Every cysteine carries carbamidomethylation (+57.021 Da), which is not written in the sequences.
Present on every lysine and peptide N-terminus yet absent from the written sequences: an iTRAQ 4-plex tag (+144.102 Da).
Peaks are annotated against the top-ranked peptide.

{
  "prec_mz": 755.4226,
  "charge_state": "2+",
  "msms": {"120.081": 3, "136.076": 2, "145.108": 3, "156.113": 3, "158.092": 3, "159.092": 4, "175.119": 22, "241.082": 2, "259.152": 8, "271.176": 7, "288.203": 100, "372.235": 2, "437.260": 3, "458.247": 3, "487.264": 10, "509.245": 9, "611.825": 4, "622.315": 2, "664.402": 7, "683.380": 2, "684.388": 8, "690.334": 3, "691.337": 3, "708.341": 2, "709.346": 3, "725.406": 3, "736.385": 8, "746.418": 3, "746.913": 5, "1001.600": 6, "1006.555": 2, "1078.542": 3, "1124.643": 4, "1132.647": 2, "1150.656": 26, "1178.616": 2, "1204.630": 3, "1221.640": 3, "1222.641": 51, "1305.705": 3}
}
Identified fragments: 288.203 [y2]; 1222.641 [b10]; 175.119 [y1]; 509.245 [b3]; 259.152 [b1]; 271.176 [y2-NH3]; 1001.600 [y9]; 746.913 [p-NH3^2+]; 158.092 [y1-NH3]; 145.108 [tag ion]; 746.418 [p-H2O^2+]; 1204.630 [b10-H2O]; 372.235 [b2]
Proposed sequence: NIDLTAIISDLR and a sodium ion in place of a proton (+21.982 Da), position not fixed by the fragments
ID confidence: low
Measured neutral mass: 1508.831 Da

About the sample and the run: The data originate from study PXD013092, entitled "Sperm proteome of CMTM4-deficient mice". Sampled organism(s): Mus musculus. Digestion was done with trypsin. Instrument = Q Exactive.